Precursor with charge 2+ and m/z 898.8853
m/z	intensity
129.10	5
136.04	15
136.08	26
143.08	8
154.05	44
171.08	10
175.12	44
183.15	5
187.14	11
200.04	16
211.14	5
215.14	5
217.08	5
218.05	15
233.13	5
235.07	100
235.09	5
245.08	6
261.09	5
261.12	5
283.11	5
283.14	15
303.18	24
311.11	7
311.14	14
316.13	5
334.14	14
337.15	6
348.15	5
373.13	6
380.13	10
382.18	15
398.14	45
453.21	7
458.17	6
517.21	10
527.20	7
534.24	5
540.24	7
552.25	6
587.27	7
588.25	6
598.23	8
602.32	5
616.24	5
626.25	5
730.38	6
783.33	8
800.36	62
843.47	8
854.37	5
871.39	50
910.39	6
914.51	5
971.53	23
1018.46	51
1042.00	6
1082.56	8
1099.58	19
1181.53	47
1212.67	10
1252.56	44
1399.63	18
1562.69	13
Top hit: SM(ox)YFAYFAPYSYDR (secure)
Molecular formula: C86H109N17O24S
Precursor mass error: +0.5 ppm
Share of listed intensity explained: 69%
Observed mass: 1795.756 Da
Stretches of unproven order: S1-M2, P9-Y10, Y12-D13
Assignments:
136.08 imm. Y
171.08 b2-CH4SO
175.12 y1
233.13 int PY-CO
235.07 b2
261.12 int PY
283.11 int M(ox)Y-CO
283.14 int YF-CO
311.11 int M(ox)Y
311.14 int YF
334.14 b3-CH4SO
348.15 int PYS
380.13 b3-H2O
382.18 int YFA
398.14 b3
453.21 y3
458.17 int M(ox)YF
527.20 b4-H2O
540.24 y4
552.25 b5-CH4SO
588.25 a5
598.23 b5-H2O
616.24 b5
626.25 int PYSYD
783.33 y6-NH3
800.36 y6
854.37 y7-NH3
871.39 y7
1018.46 y8
1181.53 y9
1252.56 y10
1399.63 y11
1562.69 y12

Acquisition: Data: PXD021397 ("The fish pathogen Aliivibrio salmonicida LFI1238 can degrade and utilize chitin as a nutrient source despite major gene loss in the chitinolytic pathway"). Source organism: Aliivibrio salmonicida LFI1238. Sample conditions: strain: LFI1238; medium: minimal medium with 1% beta-chitin as sole carbon source; time: mid-exponential phase. enzyme=trypsin. MS/MS on Q Exactive, fragmentation by HCD.